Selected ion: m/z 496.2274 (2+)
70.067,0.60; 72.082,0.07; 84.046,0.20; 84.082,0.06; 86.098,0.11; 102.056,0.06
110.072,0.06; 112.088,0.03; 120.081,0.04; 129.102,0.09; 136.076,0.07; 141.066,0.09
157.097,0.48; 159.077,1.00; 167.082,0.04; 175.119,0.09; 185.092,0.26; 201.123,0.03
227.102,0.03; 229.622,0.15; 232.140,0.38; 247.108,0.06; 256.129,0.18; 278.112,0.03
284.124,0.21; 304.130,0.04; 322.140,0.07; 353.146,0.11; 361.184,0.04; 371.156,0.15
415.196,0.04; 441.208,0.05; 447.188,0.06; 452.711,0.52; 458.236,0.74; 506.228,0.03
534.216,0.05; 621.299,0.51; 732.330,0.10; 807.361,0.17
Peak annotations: 175.12 [y1], 232.14 [y2], 361.18 [y3], 458.24 [y4], 229.62 [y4^2+], 621.30 [y5], 807.36 [y6], 452.71 [y7^2+], 185.09 [b2], 371.16 [b3], 534.22 [b4], 441.21 [y4-17], 167.08 [b2-18], 353.15 [b3-18], 157.10 [a2], 506.23 [a4], 227.10 [internal PE], 256.13 [internal PE[Carbamidomethyl]-28], 284.12 [internal PE[Carbamidomethyl]], 447.19 [internal PE[Carbamidomethyl]Y], 70.07 [imm(P)], 84.05 [imm(E-18)], 102.06 [imm(E)], 112.09 [imm(R-17)], 136.08 [imm(Y)]
Candidate sequences:
#1 SPE[Carbamidomethyl]YPEGR: highly likely
Modified residues: carbamidomethylation on E3; Precursor mass error: -0.4 ppm; Bonds covered: 7 of 7; Taxon: Homo sapiens; Order taken from the database: none

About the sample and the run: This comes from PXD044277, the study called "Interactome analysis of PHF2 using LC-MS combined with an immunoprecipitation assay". Derived from Homo sapiens. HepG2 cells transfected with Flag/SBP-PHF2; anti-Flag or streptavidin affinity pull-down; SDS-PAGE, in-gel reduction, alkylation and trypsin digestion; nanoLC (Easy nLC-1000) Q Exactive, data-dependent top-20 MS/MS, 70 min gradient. Experimental condition: strain: HepG2; material: cells; genotype: overexpression of Flag/SBP-tagged PHF2; extract: streptavidin affinity pull-down; treatment: bait: Flag/SBP-PHF2. The peptides come from proteins digested with trypsin. Data were collected with HCD fragmentation on Q Exactive.